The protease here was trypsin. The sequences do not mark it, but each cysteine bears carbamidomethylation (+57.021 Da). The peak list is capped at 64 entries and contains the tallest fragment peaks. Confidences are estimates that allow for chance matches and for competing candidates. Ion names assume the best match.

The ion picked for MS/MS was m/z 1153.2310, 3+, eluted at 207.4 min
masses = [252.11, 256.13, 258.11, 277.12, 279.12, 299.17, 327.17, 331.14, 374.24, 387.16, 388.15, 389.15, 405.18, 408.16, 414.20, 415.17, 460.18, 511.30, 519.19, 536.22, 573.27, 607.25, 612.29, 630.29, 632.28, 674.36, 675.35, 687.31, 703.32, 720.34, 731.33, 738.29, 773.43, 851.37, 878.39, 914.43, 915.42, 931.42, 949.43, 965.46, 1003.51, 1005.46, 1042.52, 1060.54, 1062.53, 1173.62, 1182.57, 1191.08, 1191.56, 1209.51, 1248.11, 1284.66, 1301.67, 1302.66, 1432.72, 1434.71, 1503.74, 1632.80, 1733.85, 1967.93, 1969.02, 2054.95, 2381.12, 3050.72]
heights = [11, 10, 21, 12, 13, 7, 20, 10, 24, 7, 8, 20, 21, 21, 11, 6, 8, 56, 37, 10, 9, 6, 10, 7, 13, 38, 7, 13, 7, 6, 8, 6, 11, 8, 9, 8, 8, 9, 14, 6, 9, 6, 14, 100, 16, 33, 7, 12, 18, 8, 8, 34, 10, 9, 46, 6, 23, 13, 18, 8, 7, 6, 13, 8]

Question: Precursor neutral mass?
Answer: The neutral mass is 3456.671 Da, from (m/z − 1.00728) × 3.

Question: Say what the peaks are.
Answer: y3 +NLK (374.24), y4 +H (511.30), y5 +Y (674.36), y6 +V (773.43), y8 +TE (1003.51), y9 +G (1060.54), y10 +I (1173.62), y11 +Q (1301.67), y12 +M (1432.72), y13 +A (1503.74), y14 +E (1632.80), y15 +T (1733.85), y17 +SF (1967.93), y18 +S (2054.95), y22 (2381.12), y22^2+ (1191.08), b5 (573.27), b6 +F (720.34), b7 +M (851.37), y9-18 (1042.52), y11-17 (1284.66), y22-17^2+ (1182.57), y26-17^2+ (1434.71), b6-17 (703.32), HN internal (252.11), PTG internal (256.13), QE internal (258.11), EF internal (277.12), FM internal (279.12), QIG internal (299.17), PTGA internal (327.17), AMQ internal (331.14), QEF-18 internal (387.16), MQE internal (389.15), QEF internal (405.18), EFM internal (408.16), PTGAS internal (414.20), YHN internal (415.17), AMQE internal (460.18)

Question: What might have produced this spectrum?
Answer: LAMQEFMILPTGASSFTEAMQIGTEVYHNLK (very strong)

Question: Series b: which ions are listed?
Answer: b5, b6 and b7.

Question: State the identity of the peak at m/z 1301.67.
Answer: mz=1301.67; ion=y11; description=the last 11 residues (QIGTEVYHNLK), charge 1+

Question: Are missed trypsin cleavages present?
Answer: Missed sites: 0.